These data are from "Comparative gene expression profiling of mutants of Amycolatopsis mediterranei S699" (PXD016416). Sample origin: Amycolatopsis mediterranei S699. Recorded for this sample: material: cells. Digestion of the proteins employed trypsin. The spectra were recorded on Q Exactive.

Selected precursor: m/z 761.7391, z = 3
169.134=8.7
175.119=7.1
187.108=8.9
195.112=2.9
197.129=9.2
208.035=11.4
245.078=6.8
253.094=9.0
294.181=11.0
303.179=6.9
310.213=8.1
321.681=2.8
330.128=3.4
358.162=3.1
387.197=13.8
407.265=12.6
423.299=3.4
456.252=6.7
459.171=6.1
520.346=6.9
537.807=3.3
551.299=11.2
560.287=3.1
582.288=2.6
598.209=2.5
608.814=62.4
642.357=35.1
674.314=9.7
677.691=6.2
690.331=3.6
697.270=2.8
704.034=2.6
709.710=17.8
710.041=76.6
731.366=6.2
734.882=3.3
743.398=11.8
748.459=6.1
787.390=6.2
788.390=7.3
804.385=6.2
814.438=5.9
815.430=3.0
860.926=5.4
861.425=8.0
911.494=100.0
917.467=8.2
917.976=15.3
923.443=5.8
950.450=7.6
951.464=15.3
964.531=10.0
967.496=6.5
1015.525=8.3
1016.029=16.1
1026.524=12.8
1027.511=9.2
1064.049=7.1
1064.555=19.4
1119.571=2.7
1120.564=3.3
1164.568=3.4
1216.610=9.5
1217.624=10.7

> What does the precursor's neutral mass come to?
M = (m/z − 1.00728) × 3 = 2282.195 Da.

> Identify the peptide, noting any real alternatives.
GVPPVLIVESEHDPATPIEGAR
Confidence: 99%
Alternatives: none found

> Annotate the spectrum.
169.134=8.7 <?>
175.119=7.1 <y1>
187.108=8.9 <?>
195.112=2.9 <?>
197.129=9.2 <?>
208.035=11.4 <?>
245.078=6.8 <?>
253.094=9.0 <?>
294.181=11.0 <int. VPP>
303.179=6.9 <y3>
310.213=8.1 <int. PVL>
321.681=2.8 <y6(2+)>
330.128=3.4 <?>
358.162=3.1 <?>
387.197=13.8 <?>
407.265=12.6 <int. PPVL>
423.299=3.4 <int. PVLI>
456.252=6.7 <y9(2+)>
459.171=6.1 <?>
520.346=6.9 <int. PPVLI>
537.807=3.3 <?>
551.299=11.2 <?>
560.287=3.1 <?>
582.288=2.6 <y11(2+)>
598.209=2.5 <?>
608.814=62.4 <?>
642.357=35.1 <y6>
674.314=9.7 <?>
677.691=6.2 <?>
690.331=3.6 <y13(2+)>
697.270=2.8 <?>
704.034=2.6 <?>
709.710=17.8 <y20(3+)>
710.041=76.6 <?>
731.366=6.2 <?>
734.882=3.3 <?>
743.398=11.8 <y7>
748.459=6.1 <?>
787.390=6.2 <?>
788.390=7.3 <?>
804.385=6.2 <y15(2+)>
814.438=5.9 <y8>
815.430=3.0 <?>
860.926=5.4 <y16(2+)>
861.425=8.0 <y16(2+) 13C>
911.494=100.0 <y9>
917.467=8.2 <y17(2+)>
917.976=15.3 <y17(2+) 13C>
923.443=5.8 <?>
950.450=7.6 <?>
951.464=15.3 <?>
964.531=10.0 <?>
967.496=6.5 <?>
1015.525=8.3 <y19(2+)>
1016.029=16.1 <y19(2+) 13C>
1026.524=12.8 <y10>
1027.511=9.2 <?>
1064.049=7.1 <y20(2+)>
1064.555=19.4 <?>
1119.571=2.7 <?>
1120.564=3.3 <?>
1164.568=3.4 <?>
1216.610=9.5 <?>
1217.624=10.7 <?>
Probably mixed in: DVDELYLATDPDR [z=2] - 330.128 (b3); 387.197 (y3); 459.171 (b4); 674.314 (y6); 787.390 (y7); 950.450 (y8)